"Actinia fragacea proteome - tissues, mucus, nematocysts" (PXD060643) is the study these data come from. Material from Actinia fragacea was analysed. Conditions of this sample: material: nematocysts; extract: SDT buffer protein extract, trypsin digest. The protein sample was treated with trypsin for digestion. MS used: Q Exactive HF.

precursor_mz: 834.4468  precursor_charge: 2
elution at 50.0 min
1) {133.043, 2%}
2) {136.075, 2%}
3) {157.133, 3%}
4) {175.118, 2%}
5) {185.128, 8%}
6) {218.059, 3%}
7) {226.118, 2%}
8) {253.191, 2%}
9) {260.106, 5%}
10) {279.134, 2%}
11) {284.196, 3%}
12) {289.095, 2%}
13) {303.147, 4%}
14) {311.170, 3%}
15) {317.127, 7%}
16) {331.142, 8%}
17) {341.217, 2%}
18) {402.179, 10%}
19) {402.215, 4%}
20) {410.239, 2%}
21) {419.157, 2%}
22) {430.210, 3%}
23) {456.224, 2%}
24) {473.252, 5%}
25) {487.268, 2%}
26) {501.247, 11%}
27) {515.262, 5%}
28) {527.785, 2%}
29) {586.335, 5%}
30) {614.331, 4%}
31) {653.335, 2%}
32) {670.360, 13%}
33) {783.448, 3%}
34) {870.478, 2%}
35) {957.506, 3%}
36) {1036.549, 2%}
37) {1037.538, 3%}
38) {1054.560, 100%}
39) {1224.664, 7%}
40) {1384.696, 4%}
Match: AIVC(cam)GIPSSLPAQAQR - confident
Modified residues: carbamidomethylation on C4; Molecular formula: C71H122N22O22S; Precursor mass error: -2.1 ppm; Share of listed intensity explained: 82%; Cleavages seen: 10 of 15; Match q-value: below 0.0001; Residues the ladder does not order: A1-I2, P11-Q15
Fragment ions: 175.118 = y1, 670.360 = y6, 783.448 = y7, 870.478 = y8, 957.506 = y9, 1054.560 = y10, 527.785 = y10 2+, 1224.664 = y12, 1384.696 = y13, 185.128 = b2, 284.196 = b3, 501.247 = b5, 614.331 = b6, 653.335 = y6-NH3, 1036.549 = y10-H2O, 1037.538 = y10-NH3, 157.133 = a2, 473.252 = a5, 586.335 = a6, 218.059 = int. C(cam)G, 260.106 = int. VC(cam), 317.127 = int. VC(cam)G, 331.142 = int. C(cam)GI, 410.239 = int. LPAQ, 430.210 = int. IVC(cam)G, 133.043 = imm C(cam)